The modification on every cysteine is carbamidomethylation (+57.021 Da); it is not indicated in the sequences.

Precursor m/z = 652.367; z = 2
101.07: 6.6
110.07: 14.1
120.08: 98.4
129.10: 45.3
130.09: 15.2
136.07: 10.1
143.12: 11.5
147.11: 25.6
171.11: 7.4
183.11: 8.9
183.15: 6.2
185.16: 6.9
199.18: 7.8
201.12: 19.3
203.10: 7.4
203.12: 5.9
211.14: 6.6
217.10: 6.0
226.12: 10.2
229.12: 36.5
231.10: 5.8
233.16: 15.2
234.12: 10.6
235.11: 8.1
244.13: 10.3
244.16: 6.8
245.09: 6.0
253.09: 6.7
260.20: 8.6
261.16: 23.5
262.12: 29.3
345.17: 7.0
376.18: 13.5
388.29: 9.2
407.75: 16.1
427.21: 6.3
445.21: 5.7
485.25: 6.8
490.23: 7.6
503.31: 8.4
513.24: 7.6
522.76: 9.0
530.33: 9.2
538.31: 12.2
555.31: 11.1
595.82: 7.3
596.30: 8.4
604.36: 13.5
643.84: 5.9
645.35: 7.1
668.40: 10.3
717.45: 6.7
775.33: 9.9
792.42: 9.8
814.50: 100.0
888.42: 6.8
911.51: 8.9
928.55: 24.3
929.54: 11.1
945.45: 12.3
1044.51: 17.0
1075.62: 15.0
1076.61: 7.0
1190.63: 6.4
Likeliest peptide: LDFNPLTDKLK [0.99]
Mods: none | Molecular formula: C60H98N14O18 | Calculated mass: 1302.7184 Da | Explained intensity: 65% | Order not fixed by the main ion series: none
Assigned peaks:
101.07: 6.6 [n/a]
110.07: 14.1 [n/a]
120.08: 98.4 [immonium F]
129.10: 45.3 [y1-H2O]
130.09: 15.2 [y1-NH3]
136.07: 10.1 [n/a]
143.12: 11.5 [n/a]
147.11: 25.6 [y1]
171.11: 7.4 [n/a]
183.11: 8.9 [n/a]
183.15: 6.2 [internal PL-CO]
185.16: 6.9 [n/a]
199.18: 7.8 [n/a]
201.12: 19.3 [a2]
203.10: 7.4 [n/a]
203.12: 5.9 [n/a]
211.14: 6.6 [internal PL]
217.10: 6.0 [n/a]
226.12: 10.2 [n/a]
229.12: 36.5 [b2]
231.10: 5.8 [n/a]
233.16: 15.2 [n/a]
234.12: 10.6 [internal FN-CO]
235.11: 8.1 [n/a]
244.13: 10.3 [internal DK]
244.16: 6.8 [n/a]
245.09: 6.0 [n/a]
253.09: 6.7 [n/a]
260.20: 8.6 [y2]
261.16: 23.5 [n/a]
262.12: 29.3 [internal FN]
345.17: 7.0 [n/a]
376.18: 13.5 [b3]
388.29: 9.2 [y3]
407.75: 16.1 [y7++]
427.21: 6.3 [n/a]
445.21: 5.7 [n/a]
485.25: 6.8 [n/a]
490.23: 7.6 [b4]
503.31: 8.4 [y4]
513.24: 7.6 [n/a]
522.76: 9.0 [n/a]
530.33: 9.2 [n/a]
538.31: 12.2 [y9++]
555.31: 11.1 [internal PLTDK]
595.82: 7.3 [y10++]
596.30: 8.4 [n/a]
604.36: 13.5 [y5]
643.84: 5.9 [prec-NH3++]
645.35: 7.1 [n/a]
668.40: 10.3 [internal PLTDKL]
717.45: 6.7 [y6]
775.33: 9.9 [n/a]
792.42: 9.8 [n/a]
814.50: 100.0 [y7]
888.42: 6.8 [n/a]
911.51: 8.9 [y8-NH3]
928.55: 24.3 [y8]
929.54: 11.1 [n/a]
945.45: 12.3 [n/a]
1044.51: 17.0 [n/a]
1075.62: 15.0 [y9]
1076.61: 7.0 [n/a]
1190.63: 6.4 [y10]
Another precursor seems to contribute: LFDHFDIGVNK (2+), giving 261.16 -> y2; 513.24 -> b4; 530.33 -> y5; 645.35 -> y6; 775.33 -> b6; 792.42 -> y7; 888.42 -> b7; 945.45 -> b8; 1044.51 -> b9

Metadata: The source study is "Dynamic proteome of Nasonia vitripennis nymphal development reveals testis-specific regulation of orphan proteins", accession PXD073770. The sample was obtained from Nasonia vitripennis. Cleavage enzyme: trypsin. Acquisition was done on Q Exactive HF.